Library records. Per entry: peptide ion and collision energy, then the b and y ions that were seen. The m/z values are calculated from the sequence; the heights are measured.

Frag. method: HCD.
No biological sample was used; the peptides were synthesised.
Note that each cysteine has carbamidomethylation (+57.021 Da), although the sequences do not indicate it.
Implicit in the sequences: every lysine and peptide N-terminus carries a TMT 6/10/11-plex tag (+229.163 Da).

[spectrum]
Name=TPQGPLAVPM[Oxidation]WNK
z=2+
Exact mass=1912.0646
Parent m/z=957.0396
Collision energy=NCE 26
mass/charge INTENSITY ion
331.218 94 b1
376.276 19 y1
490.319 13 y2
556.329 20 b3
613.351 19 b4
650.868 1 y9(2+)
676.398 9 y3
679.379 4 y10(2+)
710.403 1 b5
791.934 68 y12(2+)
823.488 12 b6
894.525 34 b7
920.486 100 y5
993.593 89 b8
1019.555 15 y6
1090.592 8 y7
1237.681 5 b10
1300.729 6 y9
1357.750 7 y10
1423.760 2 b11
1485.809 1 y11
1537.803 3 b12
1582.861 19 y12

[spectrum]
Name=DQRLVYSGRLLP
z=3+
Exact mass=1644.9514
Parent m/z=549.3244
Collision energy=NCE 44
mass/charge INTENSITY ion
116.071 46 y1
229.155 7 y2
315.182 20 b3(2+)
345.197 100 b1
371.724 3 b4(2+)
421.258 8 b5(2+)
473.256 13 b2
502.790 6 b6(2+)
546.306 11 b7(2+)
555.361 4 y5
574.817 11 b8(2+)
629.357 2 b3
642.393 15 y6
651.388 26 y11(2+)
709.409 3 b10(2+)
805.457 19 y7
904.525 8 y8
1017.609 6 y9
1148.626 2 b8

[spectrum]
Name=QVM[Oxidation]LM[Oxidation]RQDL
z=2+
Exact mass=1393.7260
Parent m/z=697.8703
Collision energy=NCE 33
mass/charge INTENSITY ion
132.102 5 y1
247.129 6 y2
358.229 69 b1
375.187 8 y3
457.297 33 b2
510.780 19 b6(2+)
531.289 9 y4
574.810 6 b7(2+)
604.333 22 b3
632.323 100 b8(2+)
717.417 19 b4
791.408 6 y6
864.452 9 b5
938.443 3 y7
1037.512 8 y8

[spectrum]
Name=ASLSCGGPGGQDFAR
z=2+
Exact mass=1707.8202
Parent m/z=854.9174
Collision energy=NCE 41
mass/charge INTENSITY ion
175.119 76 y1
246.156 12 y2
301.207 53 b1
388.239 70 b2
393.224 100 y3
424.206 1 y8(2+)
501.323 29 b3
508.251 7 y4
588.355 23 b4
636.310 4 y5
693.331 6 y6
748.386 16 b5
750.353 6 y7
805.408 22 b6
847.406 12 y8
862.429 47 b7
904.427 9 y9
961.449 14 y10
1016.503 6 b9
1073.525 4 b10
1121.479 9 y11
1201.583 2 b11
1208.511 17 y12
1316.610 6 b12
1321.595 6 y13
1408.627 8 y14

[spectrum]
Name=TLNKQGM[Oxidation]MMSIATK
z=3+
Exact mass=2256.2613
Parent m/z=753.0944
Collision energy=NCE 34
mass/charge INTENSITY ion
331.218 41 b1
376.276 86 y1
444.302 34 b2
458.305 28 b4(2+)
477.323 69 y2
522.334 34 b5(2+)
548.361 100 y3
550.845 38 b6(2+)
558.345 14 b3
624.363 24 b7(2+)
661.445 34 y4
689.883 31 b8(2+)
748.477 72 y5
755.403 21 b9(2+)
798.919 24 b10(2+)
855.461 14 b11(2+)
879.517 21 y6
890.980 7 b12(2+)
1010.558 28 y7

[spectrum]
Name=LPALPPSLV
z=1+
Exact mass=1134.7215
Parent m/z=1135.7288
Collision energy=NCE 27
mass/charge INTENSITY ion
343.254 15 b1
415.255 1 y4
440.307 1 b2
511.344 14 b3
512.308 57 y5
624.428 100 b4
625.392 3 y6
721.481 4 b5
793.482 23 y8
905.566 2 b7
1018.650 5 b8